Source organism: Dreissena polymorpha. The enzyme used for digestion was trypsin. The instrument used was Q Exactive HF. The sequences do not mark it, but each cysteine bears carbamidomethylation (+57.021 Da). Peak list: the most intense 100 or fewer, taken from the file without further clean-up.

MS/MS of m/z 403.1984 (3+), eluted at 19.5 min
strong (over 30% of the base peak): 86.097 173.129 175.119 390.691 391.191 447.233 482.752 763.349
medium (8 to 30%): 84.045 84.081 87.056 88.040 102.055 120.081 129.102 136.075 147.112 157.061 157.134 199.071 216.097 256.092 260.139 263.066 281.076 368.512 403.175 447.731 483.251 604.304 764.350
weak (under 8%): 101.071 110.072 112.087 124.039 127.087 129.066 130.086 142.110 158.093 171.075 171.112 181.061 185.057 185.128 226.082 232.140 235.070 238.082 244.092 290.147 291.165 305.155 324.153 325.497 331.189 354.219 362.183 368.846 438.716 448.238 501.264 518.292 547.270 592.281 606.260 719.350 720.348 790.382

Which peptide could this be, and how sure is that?
NEAIGNYRDR [near certain]

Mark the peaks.
| m/z | ion |
|---|---|
| 175.119 | y1 |
| 290.147 | y2 |
| 305.155 | y4^2+ |
| 362.183 | y5^2+ |
| 390.691 | y6^2+ |
| 447.233 | y7^2+ |
| 482.752 | y8^2+ |
| 547.270 | y9^2+ |
| 244.092 | b2 |
| 158.093 | y1-17 |
| 592.281 | y4-17 |
| 763.349 | y6-17 |
| 438.716 | y7-17^2+ |
| 226.082 | b2-18 |
| 87.056 | a1 |
| 216.097 | a2 |
| 157.134 | internal AI-28 |
| 171.112 | internal IG |
| 185.128 | internal AI |
| 84.045 | E-18 immonium |
| 86.097 | L/I immonium |
| 88.040 | D immonium |
| 102.055 | E immonium |
| 112.087 | R-17 immonium |
| 136.075 | Y immonium |
| 391.191 | y6^2+ iso1 |
| 447.731 | y7^2+ iso1 |
| 483.251 | y8^2+ iso1 |
| 764.350 | y6-17 iso1 |